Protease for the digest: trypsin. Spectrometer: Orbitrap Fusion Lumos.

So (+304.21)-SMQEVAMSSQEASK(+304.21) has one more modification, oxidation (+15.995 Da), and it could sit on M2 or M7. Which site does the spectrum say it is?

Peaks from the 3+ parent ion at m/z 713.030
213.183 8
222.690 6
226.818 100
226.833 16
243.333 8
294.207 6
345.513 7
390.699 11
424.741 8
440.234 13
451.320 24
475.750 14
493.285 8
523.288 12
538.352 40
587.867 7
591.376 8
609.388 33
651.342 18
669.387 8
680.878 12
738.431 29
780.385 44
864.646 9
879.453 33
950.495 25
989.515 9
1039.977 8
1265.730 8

The site is M7, that is, (+304.21)-SMQEVAM(+15.99)SSQEASK(+304.21). The assignment to M7 agrees with b4 at 780.385, b5 at 879.453 and b6 at 950.495, while the assignment to M2 does not.

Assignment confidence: 99%
Interpreted peaks:
780.39 b4
538.35 y2
879.45 b5
609.39 y3
738.43 y4
950.50 b6
451.32 y1
651.34 b3
523.29 b2
591.38 y3-H2O
424.74 y5-H2O++